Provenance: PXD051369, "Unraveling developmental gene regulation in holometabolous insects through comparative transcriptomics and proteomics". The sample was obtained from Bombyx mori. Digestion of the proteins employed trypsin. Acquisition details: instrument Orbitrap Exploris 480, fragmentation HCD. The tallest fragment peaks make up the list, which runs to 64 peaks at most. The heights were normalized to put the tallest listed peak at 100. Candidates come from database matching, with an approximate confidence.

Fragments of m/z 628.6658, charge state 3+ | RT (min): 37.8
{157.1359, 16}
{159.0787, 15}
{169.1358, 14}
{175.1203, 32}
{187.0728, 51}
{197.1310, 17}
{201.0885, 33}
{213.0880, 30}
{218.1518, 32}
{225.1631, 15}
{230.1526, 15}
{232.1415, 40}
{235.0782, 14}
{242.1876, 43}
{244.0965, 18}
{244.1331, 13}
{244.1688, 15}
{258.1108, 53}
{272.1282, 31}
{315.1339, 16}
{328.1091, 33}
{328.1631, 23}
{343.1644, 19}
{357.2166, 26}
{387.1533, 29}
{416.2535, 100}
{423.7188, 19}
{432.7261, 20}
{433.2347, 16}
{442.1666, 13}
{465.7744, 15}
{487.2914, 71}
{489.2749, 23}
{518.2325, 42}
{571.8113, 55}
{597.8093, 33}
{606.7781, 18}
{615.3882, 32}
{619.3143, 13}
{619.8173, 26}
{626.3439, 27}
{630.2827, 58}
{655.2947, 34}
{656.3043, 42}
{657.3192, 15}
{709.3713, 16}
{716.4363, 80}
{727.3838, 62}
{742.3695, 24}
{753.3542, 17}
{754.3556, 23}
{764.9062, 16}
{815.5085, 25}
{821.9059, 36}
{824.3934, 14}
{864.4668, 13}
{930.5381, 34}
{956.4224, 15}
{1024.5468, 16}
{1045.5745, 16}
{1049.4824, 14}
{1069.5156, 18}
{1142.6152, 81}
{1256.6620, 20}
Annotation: 218.15 y2; 416.25 y4; 487.29 y5; 615.39 y6; 716.44 y7; 815.51 y8; 930.54 y9; 465.77 y9(2+); 1142.62 y11; 571.81 y11(2+); 1256.66 y12; 821.91 y16(2+); 242.19 b2; 357.22 b3; 225.16 b2-17; 258.11 internal DAA; 272.13 internal AAE; 315.13 internal AEN; 387.15 internal DAAE
Top hit: LKDAAENPDDVTKAPTAK
Confidence: high, 99%
Theoretical neutral mass: 1882.9636 Da
Precursor error: +6.3 ppm
Intensity explained: 43%
Bonds covered: 11 of 17
Source protein: 60S ribosomal protein L13 (RpL13, Q5UAS6)
Protein's organism: Bombyx mori
Observed mass: 1882.976 Da
Stretches of unproven order: L1-K2, A4-E6, P8-D9, P15-T16, A17-K18